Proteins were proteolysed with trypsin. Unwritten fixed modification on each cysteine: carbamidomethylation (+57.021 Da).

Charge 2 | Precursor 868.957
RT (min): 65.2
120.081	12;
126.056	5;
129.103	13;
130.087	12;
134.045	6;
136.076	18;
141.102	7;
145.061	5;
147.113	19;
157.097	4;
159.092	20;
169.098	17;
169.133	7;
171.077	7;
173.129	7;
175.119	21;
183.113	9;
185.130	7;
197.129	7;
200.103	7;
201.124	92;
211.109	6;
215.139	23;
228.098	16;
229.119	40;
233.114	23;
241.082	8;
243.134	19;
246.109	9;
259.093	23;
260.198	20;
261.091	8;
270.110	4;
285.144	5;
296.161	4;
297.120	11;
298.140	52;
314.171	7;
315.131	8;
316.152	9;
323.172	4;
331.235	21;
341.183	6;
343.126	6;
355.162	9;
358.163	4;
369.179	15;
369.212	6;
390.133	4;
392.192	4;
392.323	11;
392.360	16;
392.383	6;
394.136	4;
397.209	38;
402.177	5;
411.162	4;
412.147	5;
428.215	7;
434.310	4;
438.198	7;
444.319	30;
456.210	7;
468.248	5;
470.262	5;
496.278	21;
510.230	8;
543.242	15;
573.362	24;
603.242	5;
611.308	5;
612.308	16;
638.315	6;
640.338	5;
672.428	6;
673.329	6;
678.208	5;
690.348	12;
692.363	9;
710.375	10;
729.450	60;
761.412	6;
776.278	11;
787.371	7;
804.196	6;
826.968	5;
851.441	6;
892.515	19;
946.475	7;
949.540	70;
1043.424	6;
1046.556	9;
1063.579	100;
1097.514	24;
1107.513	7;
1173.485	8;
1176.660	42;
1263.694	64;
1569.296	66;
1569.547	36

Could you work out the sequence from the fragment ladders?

Precursor m/z 868.957, charge 2+, neutral mass 1735.899 Da.

y series (read from the C-terminus; start 19.018, water plus a proton):
y1 147.113: +128.095 = K
y2 260.198: +113.085 = L/I
y3 331.235: +71.037 = A
y4 444.319: +113.084 = L/I
y5 573.362: +129.043 = E
y6 672.428: +99.066 = V
y7 729.450: +57.022 = G
y8 892.515: +163.065 = Y
y9 949.540: +57.025 = G
y10 1063.579: +114.039 = N
y11 1176.660: +113.081 = L/I
y12 1263.694: +87.034 = S
The gap from the last y ion to the whole peptide (MH+) is 473.21, which corresponds to an open gap

Beginning at a proton (1.007), read the b ions from the N-terminus:
b2 229.119: +228.112 = a gap consistent with D + L/I, or E + V, or M + P
b3 316.152: +87.033 = S

Given the precursor mass, the b ion at 316.152 and the y ion at 1263.694 break bonds that are 158.07 apart: a gap consistent with A + S, or G + T

That gives <gap 228.112>S<gap 158.07>SLNGYGVELALK; these steps do not settle the rest. L = Leu or Ile.

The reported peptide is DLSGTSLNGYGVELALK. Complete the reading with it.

Gap 228.112 -> DL (228.111)
Gap 158.07 -> GT (158.069)
The whole peptide comes to 1735.899 Da, against 1735.899 measured.

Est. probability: 0.99
Matched peaks: 129.103 (y1-H2O), 130.087 (y1-NH3), 136.076 (imm Y), 145.061 (internal-SG), 147.113 (y1), 157.097 (internal-GV), 185.130 (internal-LA), 201.124 (a2), 211.109 (b2-H2O), 215.139 (internal-EL-CO), 228.098 (internal-SGT-H2O), 229.119 (b2), 243.134 (internal-EL), 246.109 (internal-SGT), 260.198 (y2), 296.161 (internal-ELA-H2O), 298.140 (b3-H2O), 314.171 (internal-ELA), 316.152 (b3), 331.235 (y3), 355.162 (b4-H2O), 444.319 (y4), 456.210 (b5-H2O), 543.242 (b6-H2O), 573.362 (y5), 672.428 (y6), 729.450 (y7), 892.515 (y8), 949.540 (y9), 1046.556 (y10-NH3), 1063.579 (y10), 1176.660 (y11), 1263.694 (y12)